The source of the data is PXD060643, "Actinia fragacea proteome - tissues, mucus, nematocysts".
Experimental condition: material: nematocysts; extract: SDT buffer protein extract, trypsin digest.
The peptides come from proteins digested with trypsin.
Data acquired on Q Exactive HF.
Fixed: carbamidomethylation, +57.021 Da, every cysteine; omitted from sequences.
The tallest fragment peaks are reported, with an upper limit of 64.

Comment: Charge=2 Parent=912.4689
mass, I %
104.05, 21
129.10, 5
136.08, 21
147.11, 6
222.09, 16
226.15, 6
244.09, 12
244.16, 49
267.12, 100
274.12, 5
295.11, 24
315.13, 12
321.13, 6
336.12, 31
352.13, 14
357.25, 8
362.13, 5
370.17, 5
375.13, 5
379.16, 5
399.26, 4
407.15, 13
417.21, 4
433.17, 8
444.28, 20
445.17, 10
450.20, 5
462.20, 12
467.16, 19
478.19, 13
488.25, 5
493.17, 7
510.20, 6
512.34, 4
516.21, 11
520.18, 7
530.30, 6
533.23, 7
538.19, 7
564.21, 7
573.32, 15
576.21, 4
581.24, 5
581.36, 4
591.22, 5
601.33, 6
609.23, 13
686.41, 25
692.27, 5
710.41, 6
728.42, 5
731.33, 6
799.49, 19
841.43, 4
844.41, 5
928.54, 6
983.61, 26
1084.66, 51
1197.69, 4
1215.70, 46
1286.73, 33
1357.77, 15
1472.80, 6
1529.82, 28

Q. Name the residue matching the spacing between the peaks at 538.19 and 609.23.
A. Peak-to-peak difference 71.04; matches alanine (A), residue mass 71.04.

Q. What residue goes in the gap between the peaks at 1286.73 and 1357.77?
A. Measured gap 71.04 versus residue mass 71.04: a match to alanine (A).

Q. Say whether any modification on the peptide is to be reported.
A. None to report.

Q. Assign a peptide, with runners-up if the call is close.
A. MYGDAAMTALILESLPK
Match probability: 99%
Other possibilities: none in contention

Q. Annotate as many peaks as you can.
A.
- immonium M, 104.05
- y1-H2O, 129.10
- immonium Y, 136.08
- y1, 147.11
- y2-H2O, 226.15
- int GDA, 244.09
- y2, 244.16
- a2, 267.12
- int AAM, 274.12
- b2, 295.11
- int GDAA, 315.13
- int YGD, 336.12
- b3, 352.13
- y3, 357.25
- int TALI, 399.26
- int YGDA, 407.15
- int MTAL, 417.21
- y4, 444.28
- b4, 467.16
- a5, 510.20
- b5-H2O, 520.18
- b5, 538.19
- y5, 573.32
- a6, 581.24
- b6-H2O, 591.22
- b6, 609.23
- y6, 686.41
- y7, 799.49
- y9, 983.61
- y10, 1084.66
- y11-H2O, 1197.69
- y11, 1215.70
- y12, 1286.73
- y13, 1357.77
- y14, 1472.80
- y15, 1529.82

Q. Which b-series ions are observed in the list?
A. b2, b3, b4, b5 and b6.